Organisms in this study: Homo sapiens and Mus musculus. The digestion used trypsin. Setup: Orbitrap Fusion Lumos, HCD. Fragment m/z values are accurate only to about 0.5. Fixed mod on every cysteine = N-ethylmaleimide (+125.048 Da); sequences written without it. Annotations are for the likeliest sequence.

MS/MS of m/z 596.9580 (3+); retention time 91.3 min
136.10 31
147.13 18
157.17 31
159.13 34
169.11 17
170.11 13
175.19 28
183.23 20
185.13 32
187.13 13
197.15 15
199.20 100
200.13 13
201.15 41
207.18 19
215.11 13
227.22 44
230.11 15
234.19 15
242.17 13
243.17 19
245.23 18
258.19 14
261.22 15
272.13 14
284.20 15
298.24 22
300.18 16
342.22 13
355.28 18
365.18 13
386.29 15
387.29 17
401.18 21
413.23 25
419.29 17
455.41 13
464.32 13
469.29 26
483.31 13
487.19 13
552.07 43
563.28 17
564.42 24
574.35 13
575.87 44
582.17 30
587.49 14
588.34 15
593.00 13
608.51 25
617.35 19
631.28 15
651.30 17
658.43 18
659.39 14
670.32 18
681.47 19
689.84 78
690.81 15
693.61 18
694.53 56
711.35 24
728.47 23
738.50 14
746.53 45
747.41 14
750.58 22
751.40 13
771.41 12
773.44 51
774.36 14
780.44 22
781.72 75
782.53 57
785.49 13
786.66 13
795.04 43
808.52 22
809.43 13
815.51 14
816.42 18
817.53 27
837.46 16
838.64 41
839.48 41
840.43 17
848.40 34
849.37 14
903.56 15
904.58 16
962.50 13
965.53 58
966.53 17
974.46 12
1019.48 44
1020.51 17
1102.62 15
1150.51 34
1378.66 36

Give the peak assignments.
175.19 -> y1, 469.29 -> y3, 582.17 -> y4, 711.35 -> y5, 848.40 -> y6, 962.50 -> y7, 1019.48 -> y8, 1150.51 -> y9, 575.87 -> y9++, 1378.66 -> y10, 689.84 -> y10++, 746.53 -> y11++, 781.72 -> y12++, 838.64 -> y13++, 227.22 -> b2, 298.24 -> b3, 157.17 -> y1-H2O, 199.20 -> a2, 136.10 -> Y immonium, 849.37 -> y6 13C, 1020.51 -> y8 13C

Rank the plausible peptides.
ILALCMGNHELYMR - 0.99